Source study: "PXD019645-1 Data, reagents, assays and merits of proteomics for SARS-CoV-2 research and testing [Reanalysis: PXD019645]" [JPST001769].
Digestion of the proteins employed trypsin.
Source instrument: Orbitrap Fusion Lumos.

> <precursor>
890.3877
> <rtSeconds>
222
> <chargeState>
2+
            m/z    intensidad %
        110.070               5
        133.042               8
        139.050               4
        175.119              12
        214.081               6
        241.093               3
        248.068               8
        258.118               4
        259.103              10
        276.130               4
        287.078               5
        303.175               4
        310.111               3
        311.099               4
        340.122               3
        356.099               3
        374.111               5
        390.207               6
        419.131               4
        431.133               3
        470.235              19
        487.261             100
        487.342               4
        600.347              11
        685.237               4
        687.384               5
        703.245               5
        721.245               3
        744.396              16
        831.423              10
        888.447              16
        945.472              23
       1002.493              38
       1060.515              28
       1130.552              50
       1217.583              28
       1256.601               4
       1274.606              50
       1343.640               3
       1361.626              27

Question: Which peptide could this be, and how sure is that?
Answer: GGGSC[Carbamidomethyl]SGSAGGGGSGSLPSQR (prob. 99%)

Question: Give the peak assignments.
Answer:
- immonium C(cam), 133.042
- y1+, 175.119
- b4-H2O+, 241.093
- int SC[Carbamidomethyl], 248.068
- b4+, 259.103
- y2+, 303.175
- y3+, 390.207
- b5+, 419.131
- y4-NH3+, 470.235
- y4+, 487.261
- y5+, 600.347
- y6+, 687.384
- b9-H2O+, 703.245
- b9+, 721.245
- y7+, 744.396
- y8+, 831.423
- y9+, 888.447
- y10+, 945.472
- y11+, 1002.493
- y13+, 1130.552
- y14+, 1217.583
- y15-H2O+, 1256.601
- y15+, 1274.606
- y16-H2O+, 1343.640
- y16+, 1361.626

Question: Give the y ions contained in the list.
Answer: y1, y2, y3, y4, y5, y6, y7, y8, y9, y10, y11, y13, y14, y15 and y16.

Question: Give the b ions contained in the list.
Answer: b4, b5 and b9.